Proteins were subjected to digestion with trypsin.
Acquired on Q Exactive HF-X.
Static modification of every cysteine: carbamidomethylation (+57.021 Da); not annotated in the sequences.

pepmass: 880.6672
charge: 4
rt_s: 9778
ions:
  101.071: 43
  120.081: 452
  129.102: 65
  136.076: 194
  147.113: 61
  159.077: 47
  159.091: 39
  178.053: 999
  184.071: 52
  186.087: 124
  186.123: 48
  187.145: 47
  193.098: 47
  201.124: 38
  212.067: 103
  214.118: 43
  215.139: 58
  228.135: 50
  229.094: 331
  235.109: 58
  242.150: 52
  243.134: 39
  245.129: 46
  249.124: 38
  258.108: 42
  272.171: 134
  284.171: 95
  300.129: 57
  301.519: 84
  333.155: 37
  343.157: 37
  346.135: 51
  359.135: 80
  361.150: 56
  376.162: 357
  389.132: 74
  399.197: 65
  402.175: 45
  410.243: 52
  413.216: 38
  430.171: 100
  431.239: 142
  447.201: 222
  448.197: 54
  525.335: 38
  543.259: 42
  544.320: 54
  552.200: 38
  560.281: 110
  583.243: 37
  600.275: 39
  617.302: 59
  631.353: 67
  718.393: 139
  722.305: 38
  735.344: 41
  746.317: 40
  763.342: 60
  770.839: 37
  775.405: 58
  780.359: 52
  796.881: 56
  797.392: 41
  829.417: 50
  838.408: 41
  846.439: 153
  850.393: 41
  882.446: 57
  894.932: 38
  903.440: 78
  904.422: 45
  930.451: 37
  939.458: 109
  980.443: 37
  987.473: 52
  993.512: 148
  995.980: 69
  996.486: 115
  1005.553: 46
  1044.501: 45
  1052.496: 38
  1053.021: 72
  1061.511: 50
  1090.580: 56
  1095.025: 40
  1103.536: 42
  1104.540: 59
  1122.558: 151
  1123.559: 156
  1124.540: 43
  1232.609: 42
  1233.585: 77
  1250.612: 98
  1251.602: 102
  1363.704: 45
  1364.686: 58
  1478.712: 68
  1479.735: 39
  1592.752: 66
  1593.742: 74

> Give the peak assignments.
147.113 is y1 +K | 284.171 is y2 +H | 431.239 is y3 +F | 544.320 is y4 +I | 631.353 is y5 +S | 718.393 is y6 +S | 846.439 is y7 +Q | 993.512 is y8 +F | 1122.558 is y9 +E | 1250.612 is y10 +Q | 1363.704 is y11 +L | 1478.712 is y12 +D | 1592.752 is y13 +N | 796.881 is y13++ | 903.440 is y15++ +NV | 995.980 is y17++ +NA | 987.473 is y26+++ | 229.094 is b2 +NN | 376.162 is b3 +F | 447.201 is b4 +A | 560.281 is b5 +L | 617.302 is b6 +G | 780.359 is b7 +Y | 129.102 is y1-H2O | 829.417 is y7-NH3 | 1104.540 is y9-H2O | 1232.609 is y10-H2O | 1233.585 is y10-NH3 | 894.932 is y15-NH3++ | 930.451 is y16-NH3++ | 212.067 is b2-NH3 | 359.135 is b3-NH3 | 430.171 is b4-NH3 | 543.259 is b5-NH3 | 600.275 is b6-NH3 | 763.342 is b7-NH3 | 159.077 is internal SA | 186.087 is internal NA | 186.123 is internal NV-CO | 187.145 is internal TL-CO | 201.124 is internal SI | 214.118 is internal NV | 215.139 is internal TL | 228.135 is internal LN | 242.150 is internal LQ | 249.124 is internal FT | 258.108 is internal QE | 300.129 is internal NAN | 333.155 is internal NFA | 343.157 is internal NDL | 389.132 is internal SADD | 399.197 is internal NANV | 413.216 is internal LNAN | 101.071 is imm Q | 120.081 is imm F | 136.076 is imm Y | 996.486 is y17++ isotope | 1123.559 is y9 isotope | 1593.742 is y13 isotope

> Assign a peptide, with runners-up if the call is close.
NNFALGYSADDFTLNANVNDLQEFQSSIFHK
Chance of being right: 99%

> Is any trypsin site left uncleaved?
No, none.